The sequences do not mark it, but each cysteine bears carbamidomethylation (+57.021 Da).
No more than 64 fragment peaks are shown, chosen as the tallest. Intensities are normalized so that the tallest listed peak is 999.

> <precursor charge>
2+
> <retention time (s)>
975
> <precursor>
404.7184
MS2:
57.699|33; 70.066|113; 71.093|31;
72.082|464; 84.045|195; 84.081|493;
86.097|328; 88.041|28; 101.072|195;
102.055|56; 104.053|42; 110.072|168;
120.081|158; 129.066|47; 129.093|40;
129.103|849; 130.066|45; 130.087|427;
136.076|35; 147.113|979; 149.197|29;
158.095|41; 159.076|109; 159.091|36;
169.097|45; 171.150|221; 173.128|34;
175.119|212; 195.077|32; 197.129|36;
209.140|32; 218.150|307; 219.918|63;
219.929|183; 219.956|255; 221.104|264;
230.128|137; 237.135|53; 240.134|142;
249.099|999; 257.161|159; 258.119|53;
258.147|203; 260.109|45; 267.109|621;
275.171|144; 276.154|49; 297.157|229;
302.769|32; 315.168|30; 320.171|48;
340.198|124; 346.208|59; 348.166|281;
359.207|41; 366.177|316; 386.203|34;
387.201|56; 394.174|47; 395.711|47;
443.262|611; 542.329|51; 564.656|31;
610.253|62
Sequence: EHVPAQK
Assignment confidence: very strong, 99%
Lower-ranked matches: none found
Formula: C35H57N11O11
Theoretical neutral mass: 807.4239 Da
Backbone bonds with an ion: 6 of 6
Precursor neutral mass: 807.422 Da
Annotation:
y1	147.113
y2	275.171
y3	346.208
y4	443.262
y5	542.329
y6 2+	340.198
b2	267.109
b3	366.177
y1-H2O	129.103
y1-NH3	130.087
y2-H2O	257.161
y2-NH3	258.147
b2-H2O	249.099
b3-H2O	348.166
a1	102.055
p-H2O 2+	395.711
internal PA	169.097
internal VP	197.129
internal HV-CO	209.140
internal HV	237.135
internal PAQ	297.157
Imm-P	70.066
Imm-V	72.082
Imm-E-H2O	84.045
Imm-K-NH3	84.081
Imm-Q	101.072
Imm-H	110.072

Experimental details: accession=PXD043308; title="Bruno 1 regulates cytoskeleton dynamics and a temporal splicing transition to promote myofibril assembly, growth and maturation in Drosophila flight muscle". The analysed material came from Drosophila melanogaster. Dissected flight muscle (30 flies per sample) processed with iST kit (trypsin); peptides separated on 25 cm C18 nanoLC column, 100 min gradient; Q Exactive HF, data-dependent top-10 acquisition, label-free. Experimental condition: material: flight muscle. Protein cleavage by trypsin. Instrument and fragmentation method: Q Exactive HF, HCD.